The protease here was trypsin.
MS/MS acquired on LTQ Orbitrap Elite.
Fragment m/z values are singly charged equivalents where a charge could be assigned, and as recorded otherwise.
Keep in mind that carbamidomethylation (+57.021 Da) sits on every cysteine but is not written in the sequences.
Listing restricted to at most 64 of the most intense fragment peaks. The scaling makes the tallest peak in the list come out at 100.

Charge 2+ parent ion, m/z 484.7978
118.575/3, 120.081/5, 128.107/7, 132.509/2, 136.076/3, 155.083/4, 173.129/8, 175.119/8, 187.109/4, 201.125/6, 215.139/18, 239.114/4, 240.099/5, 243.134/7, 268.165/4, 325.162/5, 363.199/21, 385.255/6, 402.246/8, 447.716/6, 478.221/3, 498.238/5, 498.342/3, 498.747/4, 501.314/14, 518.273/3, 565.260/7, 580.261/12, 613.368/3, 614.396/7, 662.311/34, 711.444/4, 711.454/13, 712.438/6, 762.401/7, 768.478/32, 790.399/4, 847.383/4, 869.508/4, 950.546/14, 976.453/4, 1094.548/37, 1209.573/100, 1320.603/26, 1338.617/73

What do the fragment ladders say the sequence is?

Converting the precursor at m/z 484.7978 (2+) to neutral mass gives 967.581 Da.

The y-ion series, read from the C-terminus, with a start of 19.018 (water plus a proton):
y1 175.119: +156.101 = R
y3 402.246: +227.127 = perhaps A + R, or L/I + N, or Q + V (order unknown)
y4 501.314: +99.068 = V
y5 614.396: +113.082 = L/I
y6 711.454: +97.058 = P
y7 768.478: +57.024 = G
y8 869.508: +101.030 = T
Between the last y ion and the whole peptide (MH+): 99.08 = V

Together the steps give VTGPLV[227.127 Da]R, with each open stretch written as its mass. Leu and Ile weigh the same, so both are written L.

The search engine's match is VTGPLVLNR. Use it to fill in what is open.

LN accounts for the 227.127 gap (calc. 227.127).
The whole peptide comes to 967.581 Da, against 967.581 measured.

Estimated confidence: 99%
Explained peaks: [(768.478, "y7"), (501.314, "y4"), (711.454, "y6"), (173.129, "a2"), (175.119, "y1"), (402.246, "y3"), (614.396, "y5"), (201.125, "b2"), (869.508, "y8")]